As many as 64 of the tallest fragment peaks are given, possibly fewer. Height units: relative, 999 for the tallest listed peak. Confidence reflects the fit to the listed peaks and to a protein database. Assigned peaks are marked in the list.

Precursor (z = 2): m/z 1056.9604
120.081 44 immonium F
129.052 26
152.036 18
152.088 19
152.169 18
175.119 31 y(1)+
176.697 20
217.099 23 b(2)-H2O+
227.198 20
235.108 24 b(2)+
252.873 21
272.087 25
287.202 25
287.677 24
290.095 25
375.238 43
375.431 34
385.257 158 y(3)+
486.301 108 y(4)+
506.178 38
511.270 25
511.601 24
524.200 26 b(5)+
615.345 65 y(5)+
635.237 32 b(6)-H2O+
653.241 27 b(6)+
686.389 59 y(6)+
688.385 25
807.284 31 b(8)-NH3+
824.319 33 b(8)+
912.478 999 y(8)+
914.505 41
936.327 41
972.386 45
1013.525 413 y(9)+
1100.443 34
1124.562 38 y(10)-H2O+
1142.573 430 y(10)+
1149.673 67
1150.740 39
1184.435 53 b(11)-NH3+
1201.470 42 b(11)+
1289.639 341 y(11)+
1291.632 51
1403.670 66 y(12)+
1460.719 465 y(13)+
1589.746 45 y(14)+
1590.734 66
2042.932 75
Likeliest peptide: FSSDSEGNFETPEAETPIR [99%]
Mods: none
Chemical formula: C90H133N23O36
Monoisotopic mass: 2111.9284 Da
Explained intensity: 80%
Cleavages seen: 13 of 18
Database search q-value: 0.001
Order not fixed by the main ion series: F1-S2, S3-S5, P12-E13, P17-I18

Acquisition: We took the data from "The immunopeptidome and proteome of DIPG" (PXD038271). The sample analysed here came from Homo sapiens. Peptides analyzed as is, no protease digest.